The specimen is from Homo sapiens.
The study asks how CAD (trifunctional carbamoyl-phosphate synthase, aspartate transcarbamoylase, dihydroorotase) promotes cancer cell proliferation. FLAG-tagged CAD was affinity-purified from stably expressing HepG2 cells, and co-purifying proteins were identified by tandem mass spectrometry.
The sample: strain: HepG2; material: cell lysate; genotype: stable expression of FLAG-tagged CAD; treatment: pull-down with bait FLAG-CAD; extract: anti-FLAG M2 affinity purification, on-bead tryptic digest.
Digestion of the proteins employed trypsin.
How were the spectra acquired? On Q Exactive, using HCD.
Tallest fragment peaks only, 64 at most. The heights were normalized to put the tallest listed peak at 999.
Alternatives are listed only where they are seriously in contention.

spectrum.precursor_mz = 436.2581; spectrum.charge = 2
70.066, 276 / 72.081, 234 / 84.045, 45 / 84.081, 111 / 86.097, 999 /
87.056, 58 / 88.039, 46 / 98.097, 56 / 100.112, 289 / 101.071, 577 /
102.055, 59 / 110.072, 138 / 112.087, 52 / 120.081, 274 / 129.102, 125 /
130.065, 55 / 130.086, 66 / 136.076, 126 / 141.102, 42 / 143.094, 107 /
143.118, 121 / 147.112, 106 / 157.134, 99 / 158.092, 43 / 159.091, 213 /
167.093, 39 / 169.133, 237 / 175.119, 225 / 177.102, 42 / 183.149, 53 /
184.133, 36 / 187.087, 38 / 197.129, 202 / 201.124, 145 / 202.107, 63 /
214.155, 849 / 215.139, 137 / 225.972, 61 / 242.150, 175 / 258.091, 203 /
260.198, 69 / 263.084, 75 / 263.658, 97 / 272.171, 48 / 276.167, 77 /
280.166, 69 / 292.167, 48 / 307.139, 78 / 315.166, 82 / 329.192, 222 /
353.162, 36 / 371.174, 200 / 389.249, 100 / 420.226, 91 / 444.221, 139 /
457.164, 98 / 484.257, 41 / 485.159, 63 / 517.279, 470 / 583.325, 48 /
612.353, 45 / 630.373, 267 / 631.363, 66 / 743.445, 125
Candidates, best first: {"QILPC(+57.02)IK": "95%"}
Modified residues: carbamidomethylation on C5
Chemical formula: C39H70N10O10S
Calculated monoisotopic mass: 870.4997 Da
Mass error: +2.2 ppm
Matched intensity: 48%
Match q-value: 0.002
Protein match: Serine/threonine-protein phosphatase 2A 65 kDa regulatory subunit A alpha isoform (PPP2R1A, P30153)
Residues: 325-331
Protein's organism: Homo sapiens
Precursor neutral mass: 870.502 Da
Stretches of unproven order: none
Peak assignments: {"imm(P)": 70.066, "imm(Q-NH3)": 84.045, "imm(K-NH3)": 84.081, "imm(L/I)": 86.097, "a1+": 101.071, "y1-H2O+": 129.102, "y1-NH3+": 130.086, "y1+": 147.112, "a2+": 214.155, "b2+": 242.150, "int. PC(+57.02)": 258.091, "y2+": 260.198, "int. LPC(+57.02)": 371.174, "y3+": 420.226, "int. ILPC(+57.02)": 484.257, "y4+": 517.279, "y6+": 743.445}